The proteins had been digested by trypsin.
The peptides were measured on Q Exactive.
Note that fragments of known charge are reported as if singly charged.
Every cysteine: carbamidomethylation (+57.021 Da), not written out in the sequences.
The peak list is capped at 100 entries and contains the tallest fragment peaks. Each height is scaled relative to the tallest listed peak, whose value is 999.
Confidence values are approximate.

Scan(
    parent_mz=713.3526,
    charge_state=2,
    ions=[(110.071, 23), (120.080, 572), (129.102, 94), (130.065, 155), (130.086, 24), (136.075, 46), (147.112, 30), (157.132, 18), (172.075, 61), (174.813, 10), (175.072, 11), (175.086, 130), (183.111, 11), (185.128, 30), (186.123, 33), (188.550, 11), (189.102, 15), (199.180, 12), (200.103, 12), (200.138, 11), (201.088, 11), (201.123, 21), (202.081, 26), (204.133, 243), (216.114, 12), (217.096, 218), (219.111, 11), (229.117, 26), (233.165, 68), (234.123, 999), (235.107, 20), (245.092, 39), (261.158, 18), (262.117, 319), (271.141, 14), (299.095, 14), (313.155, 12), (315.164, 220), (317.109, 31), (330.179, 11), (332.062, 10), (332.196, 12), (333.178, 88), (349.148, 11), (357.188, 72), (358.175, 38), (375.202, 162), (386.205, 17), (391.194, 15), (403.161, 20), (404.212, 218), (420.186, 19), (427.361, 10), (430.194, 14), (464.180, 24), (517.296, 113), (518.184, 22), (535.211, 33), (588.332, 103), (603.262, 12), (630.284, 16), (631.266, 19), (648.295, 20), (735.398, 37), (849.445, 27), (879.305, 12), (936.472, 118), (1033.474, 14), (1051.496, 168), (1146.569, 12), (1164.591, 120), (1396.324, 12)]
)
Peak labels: 234.123 [a2]; 120.080 [immonium F]; 262.117 [b2]; 204.133 [y2]; 315.164 [y3-H2O]; 404.212 [y4]; 1051.496 [y10]; 375.202 [b3]; 1164.591 [y11]; 936.472 [y9]; 517.296 [y5]; 588.332 [y6]; 129.102 [y1-H2O]; 333.178 [y3]; 357.188 [b3-H2O]; 233.165 [int. FL-CO]; 245.092 [b2-NH3]; 358.175 [b3-NH3]; 735.398 [y7]; 186.123 [y2-H2O]; 317.109 [int. DSN]; 185.128 [int. AL]; 147.112 [y1]; 849.445 [y8]; 202.081 [int. SN]; 229.117 [int. LD]; 130.086 [y1-NH3]; 201.123 [int. LD-CO]; 420.186 [int. SNFA]; 261.158 [int. FL]; 157.132 [int. AL-CO]; 386.205 [y4-H2O]; 430.194 [int. LDSN]; 299.095 [int. DSN-H2O]; 1146.569 [y11-H2O]; 332.196 [int. FAL]; 201.088 [int. AE]; 349.148 [int. SNF]; 219.111 [int. FA]
Matches:
#1 NFLDSNFALAEGK, 99%
Mods: none | Theoretical neutral mass: 1424.6936 Da | Precursor error: -2.1 ppm | Intensity explained: 80% | Bond coverage: 11 of 12 | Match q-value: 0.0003 | Precursor neutral mass: 1424.691 Da | Order not fixed by the main ion series: N1-F2